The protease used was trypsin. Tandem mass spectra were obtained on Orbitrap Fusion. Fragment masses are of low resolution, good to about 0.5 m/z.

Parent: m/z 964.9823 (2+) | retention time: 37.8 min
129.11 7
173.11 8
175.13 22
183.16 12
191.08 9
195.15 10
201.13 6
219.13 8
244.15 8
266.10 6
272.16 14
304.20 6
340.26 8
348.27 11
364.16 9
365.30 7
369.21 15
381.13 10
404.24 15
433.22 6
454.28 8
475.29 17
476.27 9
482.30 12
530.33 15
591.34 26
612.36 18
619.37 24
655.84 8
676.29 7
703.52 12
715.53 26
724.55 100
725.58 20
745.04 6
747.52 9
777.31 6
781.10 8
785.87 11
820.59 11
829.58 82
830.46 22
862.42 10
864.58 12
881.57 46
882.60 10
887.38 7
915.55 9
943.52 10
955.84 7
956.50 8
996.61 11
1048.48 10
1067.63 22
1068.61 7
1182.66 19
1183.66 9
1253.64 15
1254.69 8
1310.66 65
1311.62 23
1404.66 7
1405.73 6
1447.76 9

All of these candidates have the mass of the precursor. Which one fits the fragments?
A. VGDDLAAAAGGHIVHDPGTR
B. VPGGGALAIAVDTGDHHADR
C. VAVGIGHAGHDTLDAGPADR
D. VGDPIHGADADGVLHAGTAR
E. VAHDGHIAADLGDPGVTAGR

D

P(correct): 0.99
What each peak is: y15++ 724.55, y17++ 829.58, y14 1310.66, y9 881.57, a6 591.34, y15-H2O++ 715.53, b6 619.37, y14 isotope 1311.62, y1 175.13, y11 1067.63, y12 1182.66, y6 612.36, y5 475.29, y13 1253.64, y4 404.24, b4 369.21, b3 272.16, y9-NH3 864.58, b5 482.30, y10 996.61, y17-H2O++ 820.59, b11 1048.48, y9 isotope 882.60, b9 862.42, b8 747.52, y12 isotope 1183.66, y19++ or b10-H2O 915.55, y15 1447.76, y13 isotope 1254.69, a3 244.15, y16++ 781.10, y14++ 655.84, a5 454.28, y11 isotope 1068.61, b7 676.29, a2 129.11